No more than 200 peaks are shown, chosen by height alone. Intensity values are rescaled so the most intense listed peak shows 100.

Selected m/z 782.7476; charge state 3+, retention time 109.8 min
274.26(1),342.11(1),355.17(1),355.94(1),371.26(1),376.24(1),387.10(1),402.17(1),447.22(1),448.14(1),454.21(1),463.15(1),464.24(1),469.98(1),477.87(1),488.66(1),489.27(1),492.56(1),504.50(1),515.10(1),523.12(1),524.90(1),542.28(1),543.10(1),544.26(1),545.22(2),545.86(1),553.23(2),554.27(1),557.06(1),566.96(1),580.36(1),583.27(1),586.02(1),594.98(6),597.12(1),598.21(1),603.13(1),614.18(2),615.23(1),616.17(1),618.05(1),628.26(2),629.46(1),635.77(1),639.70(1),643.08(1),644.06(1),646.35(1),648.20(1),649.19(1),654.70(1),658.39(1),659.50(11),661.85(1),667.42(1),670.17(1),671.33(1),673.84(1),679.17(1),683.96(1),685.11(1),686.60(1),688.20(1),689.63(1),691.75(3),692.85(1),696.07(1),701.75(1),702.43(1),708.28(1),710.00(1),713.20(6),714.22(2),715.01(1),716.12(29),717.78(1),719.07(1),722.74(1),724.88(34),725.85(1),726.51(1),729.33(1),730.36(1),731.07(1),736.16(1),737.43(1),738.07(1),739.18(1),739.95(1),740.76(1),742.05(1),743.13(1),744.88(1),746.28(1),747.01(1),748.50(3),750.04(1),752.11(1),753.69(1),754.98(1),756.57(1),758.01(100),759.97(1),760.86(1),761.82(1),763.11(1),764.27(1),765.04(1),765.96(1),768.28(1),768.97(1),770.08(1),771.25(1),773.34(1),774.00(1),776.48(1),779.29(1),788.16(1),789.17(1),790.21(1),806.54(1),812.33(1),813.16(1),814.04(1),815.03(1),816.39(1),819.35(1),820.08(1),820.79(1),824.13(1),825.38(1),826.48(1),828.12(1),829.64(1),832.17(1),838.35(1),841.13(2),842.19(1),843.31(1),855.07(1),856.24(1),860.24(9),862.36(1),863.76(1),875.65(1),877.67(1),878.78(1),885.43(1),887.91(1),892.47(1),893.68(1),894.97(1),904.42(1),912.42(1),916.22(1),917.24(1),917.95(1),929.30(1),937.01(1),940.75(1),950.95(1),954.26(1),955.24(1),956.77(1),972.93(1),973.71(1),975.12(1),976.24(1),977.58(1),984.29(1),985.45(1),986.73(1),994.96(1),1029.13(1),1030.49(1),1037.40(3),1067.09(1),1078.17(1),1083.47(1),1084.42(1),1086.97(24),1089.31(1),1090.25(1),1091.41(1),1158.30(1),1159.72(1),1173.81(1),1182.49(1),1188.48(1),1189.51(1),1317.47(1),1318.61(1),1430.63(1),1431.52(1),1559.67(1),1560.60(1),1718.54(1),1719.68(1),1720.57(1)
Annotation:
594.98: b8^2
659.50: b9^2
716.12: b10^2
724.88: b16^3
860.24: b12^2
1037.40: b15^2
1086.97: b16^2
Call: (tmt)-LMEPIYLVEIQC(cam)PEQVVG 60%

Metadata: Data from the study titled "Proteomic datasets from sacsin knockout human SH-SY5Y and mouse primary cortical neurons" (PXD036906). Sample organism: Mus musculus. Protease used: trypsin. The peptide ions were fragmented by CID. Fragments were measured at unit resolution, so match them within 0.5 m/z.